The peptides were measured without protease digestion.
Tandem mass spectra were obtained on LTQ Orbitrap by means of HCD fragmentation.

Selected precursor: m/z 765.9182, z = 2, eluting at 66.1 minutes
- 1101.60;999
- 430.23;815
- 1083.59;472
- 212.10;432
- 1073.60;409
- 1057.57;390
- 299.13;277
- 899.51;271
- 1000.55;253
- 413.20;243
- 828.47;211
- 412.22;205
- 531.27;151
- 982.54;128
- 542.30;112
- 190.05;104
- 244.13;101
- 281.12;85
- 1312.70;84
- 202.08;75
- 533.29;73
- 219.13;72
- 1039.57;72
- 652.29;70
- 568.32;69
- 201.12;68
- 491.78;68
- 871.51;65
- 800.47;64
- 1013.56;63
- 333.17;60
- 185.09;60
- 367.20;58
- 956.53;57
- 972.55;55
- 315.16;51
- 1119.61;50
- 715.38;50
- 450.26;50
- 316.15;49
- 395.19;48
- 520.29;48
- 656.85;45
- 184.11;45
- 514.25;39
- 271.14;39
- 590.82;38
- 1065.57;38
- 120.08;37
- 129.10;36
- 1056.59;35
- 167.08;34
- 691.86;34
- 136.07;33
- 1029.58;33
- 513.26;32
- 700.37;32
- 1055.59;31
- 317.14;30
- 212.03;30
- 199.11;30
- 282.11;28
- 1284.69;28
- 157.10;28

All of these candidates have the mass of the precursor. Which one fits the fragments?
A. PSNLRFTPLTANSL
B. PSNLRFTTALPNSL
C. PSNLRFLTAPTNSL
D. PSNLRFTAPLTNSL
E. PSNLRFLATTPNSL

E
Counting the matched b and y ions gives 11 for A, 13 for B, 14 for C, 11 for D and 18 for E.

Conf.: 99%
Peak labels: 120.08 = immonium F | 157.10 = a2 | 167.08 = b2-H2O | 184.11 = int. PN-CO | 185.09 = b2 | 199.11 = int. TP | 201.12 = y2-H2O | 202.08 = int. SN | 212.10 = int. PN | 219.13 = y2 | 271.14 = a3 | 281.12 = b3-H2O | 282.11 = b3-NH3 | 299.13 = b3 | 315.16 = y3-H2O | 316.15 = y3-NH3 | 333.17 = y3 | 395.19 = b4-NH3 | 412.22 = b4 | 413.20 = y4-NH3 | 430.23 = y4 | 450.26 = b8(2+) | 491.78 = b9-H2O(2+) | 513.26 = y5-H2O | 514.25 = y5-NH3 | 531.27 = y5 | 542.30 = b10-H2O(2+) | 568.32 = b5 | 590.82 = b11-H2O(2+) | 656.85 = b12(2+) | 691.86 = b13-NH3(2+) | 700.37 = b13(2+) | 715.38 = b6 | 800.47 = a7 | 828.47 = b7 | 871.51 = a8 | 899.51 = b8 | 972.55 = a9 | 982.54 = b9-H2O | 1000.55 = b9 | 1073.60 = a10 | 1083.59 = b10-H2O | 1101.60 = b10 | 1119.61 = y10 | 1284.69 = a12 | 1312.70 = b12